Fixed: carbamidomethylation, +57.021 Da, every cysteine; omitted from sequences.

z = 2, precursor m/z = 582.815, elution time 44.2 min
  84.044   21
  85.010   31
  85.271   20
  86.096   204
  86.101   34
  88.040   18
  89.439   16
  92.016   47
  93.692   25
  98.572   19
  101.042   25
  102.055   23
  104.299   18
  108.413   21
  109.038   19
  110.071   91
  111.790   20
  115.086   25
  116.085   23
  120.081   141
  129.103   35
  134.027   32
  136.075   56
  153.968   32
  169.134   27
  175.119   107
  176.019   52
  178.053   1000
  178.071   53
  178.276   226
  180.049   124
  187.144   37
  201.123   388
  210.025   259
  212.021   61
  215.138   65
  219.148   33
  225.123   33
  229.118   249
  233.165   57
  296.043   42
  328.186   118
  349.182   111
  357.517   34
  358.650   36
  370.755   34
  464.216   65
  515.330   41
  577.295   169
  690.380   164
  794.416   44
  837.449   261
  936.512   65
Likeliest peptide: DLVFIIDSSR
P(correct): 0.99
Alternatives: none close
PTMs: none; Formula: C52H85N13O17; Backbone bonds with an ion: 7 of 9; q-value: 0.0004; Order not fixed by the main ion series: D1-L2
Assigned peaks:
86.096 → immonium L/I
88.040 → a1
120.081 → immonium F
175.119 → y1
201.123 → a2
229.118 → b2
328.186 → b3
349.182 → y3
464.216 → y4
577.295 → y5
690.380 → y6
837.449 → y7
936.512 → y8

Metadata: Biological source: Homo sapiens. Conditions of this sample: material: conditioned medium; strain: follower subpopulation. Proteins were subjected to digestion with trypsin. Acquired on Thermo Orbitrap Fusion Lumos Tribrid with HCD.